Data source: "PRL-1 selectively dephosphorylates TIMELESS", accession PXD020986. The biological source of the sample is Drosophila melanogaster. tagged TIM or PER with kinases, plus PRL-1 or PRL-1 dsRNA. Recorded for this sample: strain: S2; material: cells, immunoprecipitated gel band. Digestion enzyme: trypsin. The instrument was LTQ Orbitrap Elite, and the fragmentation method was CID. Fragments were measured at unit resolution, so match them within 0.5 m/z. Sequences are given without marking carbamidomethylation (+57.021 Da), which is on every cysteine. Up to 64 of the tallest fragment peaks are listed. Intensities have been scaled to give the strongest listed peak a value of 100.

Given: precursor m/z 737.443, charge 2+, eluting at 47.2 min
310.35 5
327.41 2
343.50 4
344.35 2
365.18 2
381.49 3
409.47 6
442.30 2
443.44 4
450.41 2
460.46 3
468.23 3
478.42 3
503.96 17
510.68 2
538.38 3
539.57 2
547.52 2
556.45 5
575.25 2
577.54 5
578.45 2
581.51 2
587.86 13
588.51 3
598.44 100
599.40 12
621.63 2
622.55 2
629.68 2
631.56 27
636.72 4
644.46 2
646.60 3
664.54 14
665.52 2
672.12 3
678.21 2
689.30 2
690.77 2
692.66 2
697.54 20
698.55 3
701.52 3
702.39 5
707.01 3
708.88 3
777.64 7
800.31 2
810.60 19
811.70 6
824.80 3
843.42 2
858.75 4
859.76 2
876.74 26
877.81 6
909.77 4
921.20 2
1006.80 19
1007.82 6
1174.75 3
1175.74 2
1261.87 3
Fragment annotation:
598.44: y6
697.54: y7
810.60: y8
909.77: y9
1006.80: y10
503.96: y10²⁺
1174.75: y12
587.86: y12²⁺
1261.87: y13
631.56: y13²⁺
664.54: b7
777.64: b8
876.74: b9
450.41: b5-H2O
547.52: b6-H2O
646.60: b7-H2O
858.75: b9-H2O
599.40: y6 M+1
665.52: b7 M+1
698.55: y7 M+1
811.70: y8 M+1
859.76: b9-H2O M+1
877.81: b9 M+1
1007.82: y10 M+1
1175.74: y12 M+1
Peptide: LVSPAPVLVPPGATR (99%)
Monoisotopic mass: 1472.8715 Da; Explained intensity: 74%; Species: Drosophila melanogaster